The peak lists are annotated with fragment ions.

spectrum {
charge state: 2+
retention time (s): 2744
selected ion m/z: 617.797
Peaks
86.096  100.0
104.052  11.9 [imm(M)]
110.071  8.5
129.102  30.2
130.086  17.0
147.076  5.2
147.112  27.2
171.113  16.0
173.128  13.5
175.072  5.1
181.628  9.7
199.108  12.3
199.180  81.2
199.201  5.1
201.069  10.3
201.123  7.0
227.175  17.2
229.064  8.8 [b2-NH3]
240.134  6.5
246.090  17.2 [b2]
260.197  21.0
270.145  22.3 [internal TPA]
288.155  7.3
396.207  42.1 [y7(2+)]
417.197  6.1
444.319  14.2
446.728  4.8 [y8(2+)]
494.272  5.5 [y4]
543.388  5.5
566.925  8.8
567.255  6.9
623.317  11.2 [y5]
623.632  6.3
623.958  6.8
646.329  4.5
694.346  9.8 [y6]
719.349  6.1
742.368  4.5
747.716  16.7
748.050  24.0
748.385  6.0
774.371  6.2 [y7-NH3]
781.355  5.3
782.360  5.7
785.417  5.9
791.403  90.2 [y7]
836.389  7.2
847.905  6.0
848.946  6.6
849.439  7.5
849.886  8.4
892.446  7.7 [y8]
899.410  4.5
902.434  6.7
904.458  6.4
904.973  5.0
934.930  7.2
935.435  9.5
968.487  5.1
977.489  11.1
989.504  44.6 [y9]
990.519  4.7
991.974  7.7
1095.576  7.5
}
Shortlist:
  MNPTPAETFAR 0.99
Modifications: none | Molecular formula: C53H83N15O17S | Theoretical neutral mass: 1233.5812 Da | Share of listed intensity explained: 30% | Bonds covered: 6 of 10 | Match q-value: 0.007 | Neutral mass: 1233.579 Da | Order taken from the database: M1-N2, T8-R11

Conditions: Species: Arabidopsis thaliana. Sample details: genotype: DCS3 overexpression (HA tag); treatment: immunoprecipitation bait DCS3 (HA tag). The proteins had been digested by trypsin. Which instrument and fragmentation? Orbitrap Fusion and HCD.